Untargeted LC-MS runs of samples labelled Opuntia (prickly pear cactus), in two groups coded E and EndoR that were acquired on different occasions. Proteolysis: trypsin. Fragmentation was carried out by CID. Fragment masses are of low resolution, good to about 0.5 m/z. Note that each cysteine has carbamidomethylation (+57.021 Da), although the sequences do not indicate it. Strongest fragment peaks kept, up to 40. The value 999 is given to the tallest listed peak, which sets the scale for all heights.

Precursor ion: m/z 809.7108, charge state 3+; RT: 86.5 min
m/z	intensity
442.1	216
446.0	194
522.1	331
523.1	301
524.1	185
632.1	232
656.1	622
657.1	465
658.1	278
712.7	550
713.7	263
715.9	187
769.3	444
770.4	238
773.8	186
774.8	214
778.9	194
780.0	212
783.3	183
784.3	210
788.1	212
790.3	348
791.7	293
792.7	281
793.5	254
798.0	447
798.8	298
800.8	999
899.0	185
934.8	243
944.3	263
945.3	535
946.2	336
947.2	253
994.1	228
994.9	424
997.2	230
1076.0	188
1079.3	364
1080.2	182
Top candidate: NM(ox)GTASGVNVFAQMIEEADGLEK - 25%; or NMGTASGVNVFAQM(ox)IEEADGLEK - 20%
The doubt is over which residue is modified.
Peaks accounted for (best match): 446.0 (y_4 or y_8(2+)) | 632.1 (y_11(2+) or y_6) | 712.7 (b_14(2+)) | 769.3 (b_15(2+)) | 790.3 (y_14(2+))